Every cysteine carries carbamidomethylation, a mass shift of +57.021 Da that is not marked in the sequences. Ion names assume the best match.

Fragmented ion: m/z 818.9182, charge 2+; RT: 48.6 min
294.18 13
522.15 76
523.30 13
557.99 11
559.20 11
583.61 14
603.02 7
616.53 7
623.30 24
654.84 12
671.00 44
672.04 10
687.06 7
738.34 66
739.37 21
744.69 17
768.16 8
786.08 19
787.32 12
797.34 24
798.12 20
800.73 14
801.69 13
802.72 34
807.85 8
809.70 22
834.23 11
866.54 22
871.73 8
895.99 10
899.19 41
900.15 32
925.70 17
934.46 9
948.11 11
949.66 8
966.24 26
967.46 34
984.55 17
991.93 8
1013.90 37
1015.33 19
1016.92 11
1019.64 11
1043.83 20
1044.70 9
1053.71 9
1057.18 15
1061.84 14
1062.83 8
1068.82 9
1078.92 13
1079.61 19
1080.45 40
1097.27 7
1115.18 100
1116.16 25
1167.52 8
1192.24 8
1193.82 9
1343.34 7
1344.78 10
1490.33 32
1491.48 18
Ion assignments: y2 +FK (294.18), y4 +PM (522.15), y5 +T (623.30), y6 +D (738.34), y8 +DL (966.24), y10 +IL (1192.24), b5 (557.99), b6 +L (671.00), b7 +D (786.08), b8 +L (899.19), b10 +DT (1115.18), b12 +PM (1343.34), b13 +F (1490.33), y7-NH3 (834.23), b7-H2O (768.16), b10-H2O (1097.27), p-H2O++ (809.70), y4 iso1 (523.30), b6 iso1 (672.04), y6 iso1 (739.37), b10 iso1 (1116.16), b13 iso1 (1491.48)
First choice: SDIEILDLDTPMFK
Certainty: 99%
Runners-up: -
Theoretical neutral mass: 1635.8066 Da | Precursor error: +9.3 ppm | Share of listed intensity explained: 49% | Cleavages seen: 9 of 13 | Protein match: GMP synthase [glutamine-hydrolyzing] (guaA, A0A2T5IMV0) | Taxon: Trichococcus patagoniensis | Precursor neutral mass: 1635.822 Da

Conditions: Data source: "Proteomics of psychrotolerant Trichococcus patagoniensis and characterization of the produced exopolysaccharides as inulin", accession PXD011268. The sample originates from Trichococcus patagoniensis. Cells lysed by French press; 40 µg protein run briefly on SDS gel, Coomassie stained, reduced and carbamidomethylated, cut into 4 slices, in-gel trypsin digestion; nanoLC–LTQ-Orbitrap XL MS/MS. Sample conditions: strain: DSM 18806T; material: cells; treatment: growth at 0 °C; extract: French press lysate, in-gel tryptic digest; fraction: gel slice b. Digestion was done with trypsin. Peptide fragmentation: CID. The fragment scans are low resolution (about ±0.5 m/z).